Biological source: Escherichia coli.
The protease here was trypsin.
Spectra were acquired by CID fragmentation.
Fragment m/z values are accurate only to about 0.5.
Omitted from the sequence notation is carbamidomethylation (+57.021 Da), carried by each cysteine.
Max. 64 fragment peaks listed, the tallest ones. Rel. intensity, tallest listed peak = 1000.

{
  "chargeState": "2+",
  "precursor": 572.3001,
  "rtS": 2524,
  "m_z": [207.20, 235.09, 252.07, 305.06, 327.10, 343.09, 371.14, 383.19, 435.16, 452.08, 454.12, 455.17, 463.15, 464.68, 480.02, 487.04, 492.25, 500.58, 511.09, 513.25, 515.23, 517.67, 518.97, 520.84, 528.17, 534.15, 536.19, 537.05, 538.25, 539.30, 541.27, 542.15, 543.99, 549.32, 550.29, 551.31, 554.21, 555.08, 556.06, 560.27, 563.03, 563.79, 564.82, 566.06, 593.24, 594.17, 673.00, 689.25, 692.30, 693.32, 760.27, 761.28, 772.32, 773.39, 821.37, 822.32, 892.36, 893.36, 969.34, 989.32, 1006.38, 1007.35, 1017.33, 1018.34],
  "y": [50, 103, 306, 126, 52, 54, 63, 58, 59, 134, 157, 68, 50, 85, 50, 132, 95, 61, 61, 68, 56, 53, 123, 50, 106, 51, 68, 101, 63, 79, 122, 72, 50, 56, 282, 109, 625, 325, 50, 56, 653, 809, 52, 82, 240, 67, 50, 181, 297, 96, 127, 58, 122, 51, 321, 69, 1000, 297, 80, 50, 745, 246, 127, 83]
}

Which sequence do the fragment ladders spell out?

Given a precursor m/z of 572.3001 and a charge of 2+, the neutral mass equals 1142.586 Da.

y fragments, read from the C-terminus, starting with one water and one proton (19.018):
y 492.25: +473.23 = an unresolved gap
y 593.24: +100.99 = T
y 692.30: +99.06 = V
y 821.37: +129.07 = E
y 892.36: +70.99 = A
y 1006.38: +114.02 = N
Between the last y ion and the whole peptide (MH+): 137.21 = H

Reading from the N-terminal end, the b series starts at a proton (1.007):
b2 252.07: +251.06 = a gap consistent with H + N
b4 452.08: +200.01 = a gap consistent with A + E, or L/I + S, or T + V
b 969.34: +517.26 = an unresolved gap
How far from the last b ion to MH+ minus water? 156.24 = R

Joining the ladders at b 969.34 and y 492.25: 316.99 = a gap consistent with M + W

Result: HNAEVT(316.99 Da)R, incomplete where a mass is shown.

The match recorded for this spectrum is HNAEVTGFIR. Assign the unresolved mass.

GFI accounts for the 316.99 gap (calc. 317.174).
The whole peptide comes to 1142.583 Da, against 1142.586 measured.

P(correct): 99%
Fragment assignments: 235.09: b2-NH3, 252.07: b2, 305.06: b3-H2O, 452.08: b4, 492.25: y4, 534.15: b5-NH3, 563.03: parent-H2O(2+), 593.24: y5, 594.17: y5 isotope, 692.30: y6, 693.32: y6 isotope, 821.37: y7, 822.32: y7 isotope, 892.36: y8, 893.36: y8 isotope, 969.34: b9, 989.32: y9-NH3, 1006.38: y9, 1007.35: y9 isotope